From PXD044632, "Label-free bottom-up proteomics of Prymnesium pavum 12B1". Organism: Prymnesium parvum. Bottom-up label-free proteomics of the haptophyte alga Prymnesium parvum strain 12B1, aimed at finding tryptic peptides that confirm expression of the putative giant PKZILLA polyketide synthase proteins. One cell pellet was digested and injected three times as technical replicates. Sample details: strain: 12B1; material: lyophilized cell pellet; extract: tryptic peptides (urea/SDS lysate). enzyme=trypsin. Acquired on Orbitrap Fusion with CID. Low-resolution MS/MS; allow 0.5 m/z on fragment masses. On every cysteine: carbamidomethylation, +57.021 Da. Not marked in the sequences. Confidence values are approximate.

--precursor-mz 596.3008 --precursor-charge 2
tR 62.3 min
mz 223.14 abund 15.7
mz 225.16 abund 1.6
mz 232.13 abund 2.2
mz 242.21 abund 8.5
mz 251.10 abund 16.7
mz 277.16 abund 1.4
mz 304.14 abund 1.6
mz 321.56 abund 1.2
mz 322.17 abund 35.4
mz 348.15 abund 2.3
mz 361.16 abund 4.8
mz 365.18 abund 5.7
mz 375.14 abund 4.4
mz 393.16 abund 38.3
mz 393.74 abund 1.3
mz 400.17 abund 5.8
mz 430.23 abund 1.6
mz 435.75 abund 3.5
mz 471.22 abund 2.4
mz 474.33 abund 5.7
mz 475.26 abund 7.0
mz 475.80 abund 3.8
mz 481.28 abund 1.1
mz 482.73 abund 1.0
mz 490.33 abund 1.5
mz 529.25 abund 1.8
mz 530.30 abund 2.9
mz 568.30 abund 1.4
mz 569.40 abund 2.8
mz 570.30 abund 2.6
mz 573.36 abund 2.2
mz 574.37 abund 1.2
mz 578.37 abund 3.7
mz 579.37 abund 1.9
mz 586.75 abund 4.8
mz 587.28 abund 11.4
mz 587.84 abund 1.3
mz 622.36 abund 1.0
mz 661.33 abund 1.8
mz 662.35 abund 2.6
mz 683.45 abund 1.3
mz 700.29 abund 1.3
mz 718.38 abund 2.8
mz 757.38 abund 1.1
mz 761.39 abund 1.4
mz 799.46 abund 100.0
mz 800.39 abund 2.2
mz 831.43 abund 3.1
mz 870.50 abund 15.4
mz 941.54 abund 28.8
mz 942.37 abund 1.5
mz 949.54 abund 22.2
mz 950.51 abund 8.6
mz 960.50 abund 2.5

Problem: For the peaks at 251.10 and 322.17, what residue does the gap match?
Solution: The distance between the peaks is 71.07, which fits the residue mass of alanine (A), 71.04.

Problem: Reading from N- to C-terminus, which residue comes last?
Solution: Arginine, written R.

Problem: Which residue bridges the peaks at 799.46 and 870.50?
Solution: The spacing of 71.04 matches alanine (A), whose residue mass is 71.04.

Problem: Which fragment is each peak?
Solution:
- a2, 223.14
- y2, 232.13
- b2, 251.10
- b3, 322.17
- y3, 361.16
- a4, 365.18
- b4-18, 375.14
- b4, 393.16
- y7^2, 400.17
- y8^2, 435.75
- y9^2, 471.22
- y4, 474.33
- y5, 573.36
- precursor-18^2, 587.28
- b7, 718.38
- y7, 799.46
- y7+i, 800.39
- b8, 831.43
- y8, 870.50
- y9, 941.54
- y9+i, 942.37
- b9, 960.50

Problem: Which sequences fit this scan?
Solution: SYAAPEVLEGR (confidence 99%)